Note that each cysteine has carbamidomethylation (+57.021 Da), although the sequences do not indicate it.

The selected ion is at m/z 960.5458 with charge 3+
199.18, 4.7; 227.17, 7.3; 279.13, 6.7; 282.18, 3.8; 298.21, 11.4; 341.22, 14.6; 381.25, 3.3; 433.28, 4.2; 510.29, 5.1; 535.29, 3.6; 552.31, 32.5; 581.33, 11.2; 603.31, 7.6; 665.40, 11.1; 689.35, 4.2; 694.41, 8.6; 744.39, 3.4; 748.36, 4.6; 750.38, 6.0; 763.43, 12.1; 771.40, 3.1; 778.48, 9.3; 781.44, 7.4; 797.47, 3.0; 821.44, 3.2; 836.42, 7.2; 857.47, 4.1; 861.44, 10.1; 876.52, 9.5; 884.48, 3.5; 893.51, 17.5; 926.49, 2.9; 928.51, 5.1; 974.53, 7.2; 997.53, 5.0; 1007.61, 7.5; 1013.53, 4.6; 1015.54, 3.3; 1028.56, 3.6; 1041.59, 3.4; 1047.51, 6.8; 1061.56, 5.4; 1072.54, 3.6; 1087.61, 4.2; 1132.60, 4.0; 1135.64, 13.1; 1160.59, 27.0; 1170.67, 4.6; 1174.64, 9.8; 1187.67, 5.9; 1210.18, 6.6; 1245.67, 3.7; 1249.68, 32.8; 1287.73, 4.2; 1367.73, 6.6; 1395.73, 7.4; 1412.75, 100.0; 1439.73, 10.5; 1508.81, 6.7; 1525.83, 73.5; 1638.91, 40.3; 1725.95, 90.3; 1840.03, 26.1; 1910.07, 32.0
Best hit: LIAYPIAVEALSLIYNK[Glutaryl]DLLPNPPK
Reliability: probable, 90%
Explained intensity: 68%
Bonds covered: 16 of 24
Source protein: Maltose/maltodextrin-binding periplasmic protein (malE, P0AEX9)
Taxon: Escherichia coli
Neutral mass: 2878.616 Da
Peak identities: [(199.18, "a2"), (227.17, "b2"), (282.18, "int PIA"), (298.21, "b3"), (341.22, "y3"), (381.25, "int PIAV"), (510.29, "int PIAVE"), (535.29, "y5-NH3"), (552.31, "y5"), (581.33, "int PIAVEA"), (665.40, "y6"), (763.43, "y12++"), (778.48, "y7"), (893.51, "y8"), (1041.59, "b10"), (1135.64, "y9"), (1210.18, "y21++"), (1249.68, "y10"), (1395.73, "y11-NH3"), (1412.75, "y11"), (1508.81, "y12-NH3"), (1525.83, "y12"), (1638.91, "y13"), (1725.95, "y14"), (1910.07, "y16")]

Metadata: The sample originates from Solanum tuberosum. Recorded for this sample: material: recombinant protein (GST-StBPA) in vitro kinase reaction; treatment: MBP-StBAK1 kinase domain. The proteins underwent trypsin digestion. The peptides were measured on Q Exactive.